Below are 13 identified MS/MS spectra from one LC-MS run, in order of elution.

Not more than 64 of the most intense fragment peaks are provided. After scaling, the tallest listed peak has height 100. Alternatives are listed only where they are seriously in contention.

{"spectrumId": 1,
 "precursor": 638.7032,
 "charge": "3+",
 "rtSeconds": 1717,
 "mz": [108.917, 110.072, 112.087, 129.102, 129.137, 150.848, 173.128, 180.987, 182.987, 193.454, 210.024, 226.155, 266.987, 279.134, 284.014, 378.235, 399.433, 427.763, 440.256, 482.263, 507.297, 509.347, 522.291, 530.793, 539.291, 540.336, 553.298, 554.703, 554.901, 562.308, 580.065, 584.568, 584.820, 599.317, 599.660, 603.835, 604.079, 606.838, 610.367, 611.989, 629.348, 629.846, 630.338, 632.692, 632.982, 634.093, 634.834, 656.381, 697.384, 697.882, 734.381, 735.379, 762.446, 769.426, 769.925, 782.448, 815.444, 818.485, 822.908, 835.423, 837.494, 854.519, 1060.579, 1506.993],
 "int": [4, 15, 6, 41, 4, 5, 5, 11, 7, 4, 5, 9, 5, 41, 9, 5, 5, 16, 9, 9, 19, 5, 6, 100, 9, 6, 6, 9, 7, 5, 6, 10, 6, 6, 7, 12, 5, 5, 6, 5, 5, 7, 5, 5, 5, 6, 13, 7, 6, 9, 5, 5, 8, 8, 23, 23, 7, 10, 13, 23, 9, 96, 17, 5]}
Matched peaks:
* 279.13 = y2 +PY
* 734.38 = y6
* 835.42 = y7 +T
* 482.26 = y8++ +K
* 1060.58 = y9 +P
* 530.79 = y9++
* 815.44 = y15++
* 854.52 = b8
* 427.76 = b8++
* 540.34 = b10++ +PK
* 818.49 = b15++
* 837.49 = b8-NH3
* 610.37 = b12-H2O++
* 632.69 = prec-H2O+++
* 226.16 = internal-PK
* 112.09 = imm R-NH3
Leading candidate: RKGVKAVDPKTGREIPY
Estimated probability: 0.90

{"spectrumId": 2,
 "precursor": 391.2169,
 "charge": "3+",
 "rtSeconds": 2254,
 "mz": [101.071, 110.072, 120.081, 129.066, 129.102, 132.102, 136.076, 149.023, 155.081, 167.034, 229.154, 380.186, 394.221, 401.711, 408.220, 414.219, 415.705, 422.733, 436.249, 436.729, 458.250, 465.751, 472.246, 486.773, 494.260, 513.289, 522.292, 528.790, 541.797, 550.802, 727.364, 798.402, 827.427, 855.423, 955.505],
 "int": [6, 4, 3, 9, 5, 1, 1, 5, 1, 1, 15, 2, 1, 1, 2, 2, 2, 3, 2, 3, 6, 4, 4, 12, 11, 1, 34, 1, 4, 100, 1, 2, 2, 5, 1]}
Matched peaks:
* 132.10 = y1 +L
* 229.15 = y2 +P
* 436.25 = y7++
* 486.77 = y8++ +T
* 522.29 = y9++ +A
* 550.80 = y10++ +G
* 129.07 = b2 +AG
* 415.71 = b8++
* 472.25 = b9++ +L
* 955.51 = y8-NH3
* 513.29 = y9-H2O++
* 541.80 = y10-H2O++
* 101.07 = a2
Leading candidate: AGATGRRC(+57.02)LPL
Estimated probability: 0.99

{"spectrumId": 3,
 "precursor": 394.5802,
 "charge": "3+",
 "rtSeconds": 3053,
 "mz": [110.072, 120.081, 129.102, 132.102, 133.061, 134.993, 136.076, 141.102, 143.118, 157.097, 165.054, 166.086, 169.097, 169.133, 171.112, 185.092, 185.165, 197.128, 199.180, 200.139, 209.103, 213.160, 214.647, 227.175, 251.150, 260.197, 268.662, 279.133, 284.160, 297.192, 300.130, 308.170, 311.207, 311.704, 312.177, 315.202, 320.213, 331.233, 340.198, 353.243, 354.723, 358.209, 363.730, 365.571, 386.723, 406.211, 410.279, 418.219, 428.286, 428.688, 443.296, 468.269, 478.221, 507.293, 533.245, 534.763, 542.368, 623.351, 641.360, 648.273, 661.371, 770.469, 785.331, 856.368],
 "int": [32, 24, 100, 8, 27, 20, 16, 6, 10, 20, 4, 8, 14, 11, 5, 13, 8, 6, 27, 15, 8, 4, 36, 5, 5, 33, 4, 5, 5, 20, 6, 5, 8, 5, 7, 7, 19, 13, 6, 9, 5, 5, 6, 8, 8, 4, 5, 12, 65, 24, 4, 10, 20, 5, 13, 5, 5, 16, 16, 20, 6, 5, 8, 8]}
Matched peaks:
* 132.10 = y1 +L
* 260.20 = y2 +K
* 331.23 = y3 +A
* 428.29 = y4 +P
* 214.65 = y4++
* 770.47 = y8
* 365.57 = y11+++ +PVK
* 185.09 = b2 +SP
* 284.16 = b3 +V
* 641.36 = b7
* 623.35 = b7-H2O
* 312.18 = b7-H2O++
* 157.10 = a2
* 297.19 = internal-PAK
* 358.21 = internal-KAGT
Leading candidate: SPVKAGTLPAKL
Estimated probability: 0.99
Likely also present: LIVAHDDGRW, 3+, precursor 394.54. Ions: b2 227.18, y3 418.22, y4 533.25, y5 648.27, y6 785.33, y7 856.37

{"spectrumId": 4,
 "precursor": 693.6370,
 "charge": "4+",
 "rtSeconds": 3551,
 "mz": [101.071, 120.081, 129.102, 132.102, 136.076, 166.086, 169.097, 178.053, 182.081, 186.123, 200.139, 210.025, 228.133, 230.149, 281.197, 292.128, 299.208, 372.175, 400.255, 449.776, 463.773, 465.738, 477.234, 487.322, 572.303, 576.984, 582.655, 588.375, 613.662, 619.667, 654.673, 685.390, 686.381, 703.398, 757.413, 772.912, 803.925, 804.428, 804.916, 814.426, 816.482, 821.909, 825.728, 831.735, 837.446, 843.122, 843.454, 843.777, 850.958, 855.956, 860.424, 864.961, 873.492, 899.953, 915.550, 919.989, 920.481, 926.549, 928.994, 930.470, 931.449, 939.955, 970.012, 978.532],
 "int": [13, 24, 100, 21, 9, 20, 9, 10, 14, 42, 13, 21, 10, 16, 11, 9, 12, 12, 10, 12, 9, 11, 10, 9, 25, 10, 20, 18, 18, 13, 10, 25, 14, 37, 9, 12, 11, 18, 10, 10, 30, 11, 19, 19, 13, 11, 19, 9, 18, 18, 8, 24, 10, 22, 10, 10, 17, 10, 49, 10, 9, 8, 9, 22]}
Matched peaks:
* 132.10 = y1 +L
* 487.32 = y4 +KNI
* 588.38 = y5 +T
* 703.40 = y6 +D
* 816.48 = y7 +I
* 915.55 = y8 +V
* 837.45 = y16++
* 186.12 = b2 +GK
* 299.21 = b3 +I
* 400.26 = b4 +T
* 926.55 = b9
* 463.77 = b9++
* 757.41 = b15++
* 814.43 = b17++ +GG
* 864.96 = b18++ +T
* 576.98 = b18+++
* 928.99 = b19++ +Q
* 619.67 = b19+++
* 978.53 = b20++ +V
* 843.12 = b25+++
* 685.39 = y6-H2O
* 686.38 = y6-NH3
* 169.10 = b2-NH3
* 281.20 = b3-H2O
* 855.96 = b18-H2O++
* 919.99 = b19-H2O++
* 920.48 = b19-NH3++
* 970.01 = b20-NH3++
* 200.14 = internal-KA
* 228.13 = internal-QV
* 230.15 = internal-TK
* 101.07 = imm Q
* 843.45 = b25+++ iso1
Leading candidate: GKITGKNQVTATKADGGTQVIDTKNIL
Estimated probability: 0.99

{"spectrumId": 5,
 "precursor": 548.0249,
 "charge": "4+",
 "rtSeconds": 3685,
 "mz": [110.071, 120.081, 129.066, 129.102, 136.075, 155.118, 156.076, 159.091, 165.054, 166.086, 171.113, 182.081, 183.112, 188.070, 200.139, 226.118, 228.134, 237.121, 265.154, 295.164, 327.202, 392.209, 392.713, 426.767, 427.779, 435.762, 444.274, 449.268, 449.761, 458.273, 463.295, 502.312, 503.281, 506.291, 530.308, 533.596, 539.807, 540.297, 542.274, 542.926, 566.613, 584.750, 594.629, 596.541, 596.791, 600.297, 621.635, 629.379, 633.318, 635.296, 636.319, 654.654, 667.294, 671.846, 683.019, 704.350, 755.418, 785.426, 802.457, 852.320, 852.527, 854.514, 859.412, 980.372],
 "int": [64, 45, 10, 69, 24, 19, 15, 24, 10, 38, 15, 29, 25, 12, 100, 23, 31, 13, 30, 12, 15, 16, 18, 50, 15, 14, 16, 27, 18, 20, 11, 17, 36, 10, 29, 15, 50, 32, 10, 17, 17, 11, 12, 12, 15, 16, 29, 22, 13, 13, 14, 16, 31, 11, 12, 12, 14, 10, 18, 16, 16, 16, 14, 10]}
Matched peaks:
* 166.09 = y1 +F
* 237.12 = y2 +A
* 852.32 = y7
* 980.37 = y8 +Q
* 667.29 = y11++ +PQK
* 621.64 = y15+++
* 654.65 = y16+++ +V
* 228.13 = b2 +NL
* 327.20 = b3 +V
* 635.30 = y11-CH4SO++
* 200.14 = a2
* 530.31 = internal-PRYI
* 755.42 = internal-PRYIPQ
* 110.07 = imm H
* 120.08 = imm F
* 136.08 = imm Y
Leading candidate: NLVPRYIPQKQSEDM(+15.99)HAF
Estimated probability: 0.90

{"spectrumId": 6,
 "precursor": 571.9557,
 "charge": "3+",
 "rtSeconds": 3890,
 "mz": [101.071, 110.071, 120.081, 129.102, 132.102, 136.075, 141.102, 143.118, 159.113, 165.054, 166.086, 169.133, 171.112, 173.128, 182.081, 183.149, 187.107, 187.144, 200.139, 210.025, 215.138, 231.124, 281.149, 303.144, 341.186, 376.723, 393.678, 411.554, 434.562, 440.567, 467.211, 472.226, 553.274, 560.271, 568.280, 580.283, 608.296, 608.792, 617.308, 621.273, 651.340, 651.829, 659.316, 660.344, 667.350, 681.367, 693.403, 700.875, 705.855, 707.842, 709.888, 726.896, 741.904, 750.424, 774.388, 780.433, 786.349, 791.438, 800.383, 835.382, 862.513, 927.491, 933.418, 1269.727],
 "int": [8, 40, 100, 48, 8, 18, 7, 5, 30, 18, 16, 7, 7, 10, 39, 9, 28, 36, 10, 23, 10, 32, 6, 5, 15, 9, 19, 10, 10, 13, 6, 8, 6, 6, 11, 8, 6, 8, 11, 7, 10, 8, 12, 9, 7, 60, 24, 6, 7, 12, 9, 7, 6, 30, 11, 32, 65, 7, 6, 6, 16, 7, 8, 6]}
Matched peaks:
* 182.08 = y1 +Y
* 560.27 = y9++
* 659.32 = y11++ +PT
* 707.84 = y12++ +P
* 187.11 = b2 +SV
* 159.11 = a2
* 101.07 = imm Q
* 110.07 = imm H
* 120.08 = imm F
* 136.08 = imm Y
Leading candidate: SVLPPTFHPGDQKQY
Estimated probability: 0.90

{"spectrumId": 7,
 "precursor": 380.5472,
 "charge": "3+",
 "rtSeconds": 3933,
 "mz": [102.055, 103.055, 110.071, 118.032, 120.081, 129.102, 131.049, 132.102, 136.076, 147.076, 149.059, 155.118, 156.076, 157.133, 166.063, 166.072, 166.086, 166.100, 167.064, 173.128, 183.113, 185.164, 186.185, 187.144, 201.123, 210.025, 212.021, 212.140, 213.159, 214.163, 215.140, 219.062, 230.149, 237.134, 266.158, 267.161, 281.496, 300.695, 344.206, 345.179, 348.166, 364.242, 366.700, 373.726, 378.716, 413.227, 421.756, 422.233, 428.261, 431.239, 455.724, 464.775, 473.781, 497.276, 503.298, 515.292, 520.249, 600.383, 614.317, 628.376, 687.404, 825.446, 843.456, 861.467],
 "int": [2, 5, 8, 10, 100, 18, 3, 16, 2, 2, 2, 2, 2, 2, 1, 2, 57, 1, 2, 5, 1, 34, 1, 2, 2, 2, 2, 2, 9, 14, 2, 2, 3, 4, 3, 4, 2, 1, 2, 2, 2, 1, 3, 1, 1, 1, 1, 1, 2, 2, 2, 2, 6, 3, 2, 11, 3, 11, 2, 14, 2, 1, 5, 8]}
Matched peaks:
* 166.09 = y1 +F
* 230.15 = b2 +TK
* 345.18 = b3 +D
* 687.40 = b6 +KTL
* 344.21 = b6++
* 861.47 = b8 +SS
* 431.24 = b8++
* 212.14 = b2-H2O
* 378.72 = b7-H2O++
* 843.46 = b8-H2O
* 422.23 = b8-H2O++
* 173.13 = internal-LS-CO
* 183.11 = internal-LS-H2O
* 187.14 = internal-TL-CO
* 201.12 = internal-LS
* 215.14 = internal-TL
* 120.08 = imm F
Leading candidate: TKDKTLSSIF
Estimated probability: 0.99

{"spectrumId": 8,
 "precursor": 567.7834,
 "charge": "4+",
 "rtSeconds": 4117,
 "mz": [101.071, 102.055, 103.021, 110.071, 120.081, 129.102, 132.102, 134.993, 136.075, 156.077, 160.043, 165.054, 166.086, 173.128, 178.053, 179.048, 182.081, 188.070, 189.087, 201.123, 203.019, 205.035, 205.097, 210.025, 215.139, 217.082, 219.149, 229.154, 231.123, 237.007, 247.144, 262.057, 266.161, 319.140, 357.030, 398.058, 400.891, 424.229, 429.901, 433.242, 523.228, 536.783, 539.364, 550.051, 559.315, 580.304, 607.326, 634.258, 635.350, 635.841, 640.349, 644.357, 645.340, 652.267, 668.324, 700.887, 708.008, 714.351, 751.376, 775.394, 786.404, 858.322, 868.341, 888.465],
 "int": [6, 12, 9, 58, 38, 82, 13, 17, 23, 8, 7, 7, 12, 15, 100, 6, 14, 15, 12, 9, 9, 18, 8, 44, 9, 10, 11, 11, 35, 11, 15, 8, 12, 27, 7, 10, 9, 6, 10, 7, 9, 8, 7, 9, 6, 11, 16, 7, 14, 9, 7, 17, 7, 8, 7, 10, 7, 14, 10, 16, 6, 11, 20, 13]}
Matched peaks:
* 182.08 = y1 +Y
* 319.14 = y2 +H
* 523.23 = y4 +GF
* 652.27 = y5 +E
* 868.34 = y7 +SE
* 668.32 = y17+++
* 266.16 = b2 +KH
* 400.89 = b10+++
* 644.36 = b11++ +S
* 429.90 = b11+++
* 700.89 = b12++ +I
* 634.26 = y5-H2O
* 635.35 = b11-H2O++
* 635.84 = b11-NH3++
* 102.06 = imm E
* 110.07 = imm H
* 120.08 = imm F
* 136.08 = imm Y
Leading candidate: KHSNIVRLHDSISEEGFHY
Estimated probability: 0.90

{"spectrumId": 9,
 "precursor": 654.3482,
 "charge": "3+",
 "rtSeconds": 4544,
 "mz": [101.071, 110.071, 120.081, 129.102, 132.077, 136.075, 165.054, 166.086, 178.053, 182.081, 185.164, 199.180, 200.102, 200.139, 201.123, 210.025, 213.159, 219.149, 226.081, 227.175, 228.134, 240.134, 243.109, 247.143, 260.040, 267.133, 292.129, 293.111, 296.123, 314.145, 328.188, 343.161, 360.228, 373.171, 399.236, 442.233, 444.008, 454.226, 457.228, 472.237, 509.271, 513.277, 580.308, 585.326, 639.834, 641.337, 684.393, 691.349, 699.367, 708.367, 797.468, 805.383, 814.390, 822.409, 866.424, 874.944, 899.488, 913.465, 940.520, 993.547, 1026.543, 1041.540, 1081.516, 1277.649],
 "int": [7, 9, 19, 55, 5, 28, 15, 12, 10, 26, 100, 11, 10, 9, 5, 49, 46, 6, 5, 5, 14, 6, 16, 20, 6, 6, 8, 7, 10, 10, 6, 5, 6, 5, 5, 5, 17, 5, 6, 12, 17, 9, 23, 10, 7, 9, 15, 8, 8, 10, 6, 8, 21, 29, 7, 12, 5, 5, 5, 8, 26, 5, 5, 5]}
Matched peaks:
* 182.08 = y1 +Y
* 509.27 = y4 +KAQ
* 580.31 = y5 +A
* 708.37 = y6 +Q
* 822.41 = y7 +N
* 1277.65 = y11
* 874.94 = y15++
* 213.16 = b2 +IV
* 328.19 = b3 +D
* 457.23 = b4 +E
* 585.33 = b5 +K
* 684.39 = b6 +V
* 797.47 = b7 +L
* 1026.54 = b9 +ND
* 292.13 = y2-H2O
* 293.11 = y2-NH3
* 805.38 = y7-NH3
* 866.42 = y15-NH3++
* 185.16 = a2
* 200.10 = internal-QA
* 200.14 = internal-AK
* 228.13 = internal-LN
* 243.11 = internal-NQ
* 314.15 = internal-NQA
* 343.16 = internal-LND
* 373.17 = internal-DEK
* 399.24 = internal-QAKA
* 472.24 = internal-VDEK
* 101.07 = imm Q
* 136.08 = imm Y
Leading candidate: IVDEKVLNDINQAKAQY
Estimated probability: 0.99

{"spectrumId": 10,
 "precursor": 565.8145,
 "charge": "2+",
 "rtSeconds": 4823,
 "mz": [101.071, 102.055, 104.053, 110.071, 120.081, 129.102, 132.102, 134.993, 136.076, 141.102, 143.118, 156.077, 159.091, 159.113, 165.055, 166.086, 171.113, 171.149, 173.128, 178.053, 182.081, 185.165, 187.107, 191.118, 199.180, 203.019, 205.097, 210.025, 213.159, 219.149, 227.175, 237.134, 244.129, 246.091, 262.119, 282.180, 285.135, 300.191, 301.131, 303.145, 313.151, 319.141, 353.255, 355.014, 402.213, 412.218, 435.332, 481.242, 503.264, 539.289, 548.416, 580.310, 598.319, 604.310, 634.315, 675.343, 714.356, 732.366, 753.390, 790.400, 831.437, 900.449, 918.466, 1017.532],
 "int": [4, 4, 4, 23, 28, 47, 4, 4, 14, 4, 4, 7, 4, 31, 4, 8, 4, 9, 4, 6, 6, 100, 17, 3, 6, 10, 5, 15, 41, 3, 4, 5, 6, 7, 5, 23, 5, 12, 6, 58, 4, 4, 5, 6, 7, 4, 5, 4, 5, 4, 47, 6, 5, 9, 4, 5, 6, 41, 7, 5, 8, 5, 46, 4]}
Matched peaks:
* 166.09 = y1 +F
* 303.15 = y2 +H
* 402.21 = y3 +V
* 503.26 = y4 +T
* 604.31 = y5 +T
* 675.34 = y6 +A
* 732.37 = y7 +G
* 831.44 = y8 +V
* 918.47 = y9 +S
* 1017.53 = y10 +V
* 213.16 = b2 +LV
* 300.19 = b3 +S
* 285.14 = y2-H2O
* 714.36 = y7-H2O
* 900.45 = y9-H2O
* 282.18 = b3-H2O
* 185.17 = a2
* 159.11 = internal-VS-CO
* 187.11 = internal-VS
* 237.13 = internal-VH
* 244.13 = internal-SVG
* 110.07 = imm H
* 120.08 = imm F
Leading candidate: LVSVGATTVHF
Estimated probability: 0.99

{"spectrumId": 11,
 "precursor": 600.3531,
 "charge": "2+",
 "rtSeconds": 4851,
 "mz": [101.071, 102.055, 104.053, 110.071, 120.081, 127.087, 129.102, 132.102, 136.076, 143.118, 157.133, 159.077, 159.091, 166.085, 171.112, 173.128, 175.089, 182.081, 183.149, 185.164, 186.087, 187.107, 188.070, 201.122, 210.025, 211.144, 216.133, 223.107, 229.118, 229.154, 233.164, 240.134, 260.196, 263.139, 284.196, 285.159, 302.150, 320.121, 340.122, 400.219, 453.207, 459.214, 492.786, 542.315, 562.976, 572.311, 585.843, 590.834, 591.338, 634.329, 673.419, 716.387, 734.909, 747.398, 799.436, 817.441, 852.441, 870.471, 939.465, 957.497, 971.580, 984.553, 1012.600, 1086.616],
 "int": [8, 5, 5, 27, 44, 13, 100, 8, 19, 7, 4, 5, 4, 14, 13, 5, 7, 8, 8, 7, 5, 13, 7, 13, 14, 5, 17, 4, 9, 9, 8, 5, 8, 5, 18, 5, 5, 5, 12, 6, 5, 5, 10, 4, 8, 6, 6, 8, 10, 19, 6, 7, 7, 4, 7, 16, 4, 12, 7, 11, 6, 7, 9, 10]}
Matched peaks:
* 132.10 = y1 +L
* 260.20 = y2 +K
* 673.42 = y6
* 971.58 = y9 +GQL
* 1086.62 = y10 +D
* 229.12 = b2 +ID
* 201.12 = a2
* 591.34 = prec-H2O++
* 101.07 = imm Q
Leading candidate: IDGQLVNTVKL
Estimated probability: 0.90

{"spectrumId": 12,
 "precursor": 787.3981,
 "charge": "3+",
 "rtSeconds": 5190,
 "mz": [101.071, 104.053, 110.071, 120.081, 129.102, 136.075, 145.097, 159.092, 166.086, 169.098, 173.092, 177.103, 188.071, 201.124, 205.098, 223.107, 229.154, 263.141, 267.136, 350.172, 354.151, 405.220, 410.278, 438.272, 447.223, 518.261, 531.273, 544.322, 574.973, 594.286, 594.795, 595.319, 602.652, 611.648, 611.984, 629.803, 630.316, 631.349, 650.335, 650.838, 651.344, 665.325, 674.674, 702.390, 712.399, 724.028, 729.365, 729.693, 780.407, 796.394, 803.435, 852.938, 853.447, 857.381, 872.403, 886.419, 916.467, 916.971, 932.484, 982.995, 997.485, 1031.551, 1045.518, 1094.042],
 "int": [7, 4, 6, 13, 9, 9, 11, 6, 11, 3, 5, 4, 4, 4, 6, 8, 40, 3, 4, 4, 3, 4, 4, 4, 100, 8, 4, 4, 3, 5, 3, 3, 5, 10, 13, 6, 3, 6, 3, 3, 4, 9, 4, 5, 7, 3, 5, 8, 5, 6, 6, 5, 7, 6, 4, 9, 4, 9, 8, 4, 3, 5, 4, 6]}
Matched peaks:
* 544.32 = y5
* 631.35 = y6 +S
* 702.39 = y7 +A
* 803.44 = y8 +T
* 932.48 = y9 +E
* 1031.55 = y10 +V
* 594.29 = b13++
* 629.80 = b14++ +A
* 665.33 = b15++ +A
* 101.07 = imm Q
Leading candidate: SDGSRTPGTGSLAAAVETASGRQAL
Estimated probability: 0.90

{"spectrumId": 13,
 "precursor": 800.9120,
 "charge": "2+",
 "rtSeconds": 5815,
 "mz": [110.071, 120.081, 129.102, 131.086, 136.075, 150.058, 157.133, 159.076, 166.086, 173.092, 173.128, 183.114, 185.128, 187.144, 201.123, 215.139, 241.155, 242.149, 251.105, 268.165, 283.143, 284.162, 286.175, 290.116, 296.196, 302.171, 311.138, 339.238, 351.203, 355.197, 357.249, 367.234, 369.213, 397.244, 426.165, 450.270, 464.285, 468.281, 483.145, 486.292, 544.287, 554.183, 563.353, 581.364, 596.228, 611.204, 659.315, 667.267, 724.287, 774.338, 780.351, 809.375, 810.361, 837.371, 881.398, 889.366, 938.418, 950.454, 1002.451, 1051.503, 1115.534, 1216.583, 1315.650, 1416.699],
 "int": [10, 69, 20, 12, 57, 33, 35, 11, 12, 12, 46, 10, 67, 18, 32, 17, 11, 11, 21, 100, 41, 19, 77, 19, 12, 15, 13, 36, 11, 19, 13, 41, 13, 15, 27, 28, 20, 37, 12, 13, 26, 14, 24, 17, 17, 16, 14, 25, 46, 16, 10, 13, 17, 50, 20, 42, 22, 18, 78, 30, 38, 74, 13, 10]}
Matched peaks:
* 166.09 = y1 +F
* 544.29 = y5
* 659.32 = y6 +D
* 774.34 = y7 +D
* 889.37 = y8 +D
* 1002.45 = y9 +L
* 1115.53 = y10 +I
* 1216.58 = y11 +T
* 1315.65 = y12 +V
* 1416.70 = y13 +T
* 185.13 = b2 +LA
* 286.18 = b3 +T
* 486.29 = b5 +VT
* 268.17 = b3-H2O
* 367.23 = b4-H2O
* 468.28 = b5-H2O
* 581.36 = b6-H2O
* 157.13 = a2
* 173.09 = internal-AT
* 173.13 = internal-TV-CO
* 183.11 = internal-TV-H2O
* 187.14 = internal-TI-CO
* 201.12 = internal-TV
* 215.14 = internal-TI
* 242.15 = internal-AGI
* 284.16 = internal-TVT-H2O
* 302.17 = internal-TVT
* 483.15 = internal-DDDH
* 110.07 = imm H
* 120.08 = imm F
Leading candidate: LATVTILDDDHAGIF
Estimated probability: 0.99

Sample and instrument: Organism of origin: Homo sapiens. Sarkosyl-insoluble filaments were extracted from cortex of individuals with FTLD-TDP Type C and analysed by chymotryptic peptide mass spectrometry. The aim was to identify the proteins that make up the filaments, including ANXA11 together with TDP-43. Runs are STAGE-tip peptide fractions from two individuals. Recorded for this sample: material: prefrontal cortex, sarkosyl-insoluble filament extract; clinical group: FTLD-TDP type C; extract: sarkosyl-insoluble, chymotrypsin digest; fraction: 4. The digest was prepared with chymotrypsin. The peptide ions were fragmented by HCD; the mass spectrometer was Q Exactive Plus.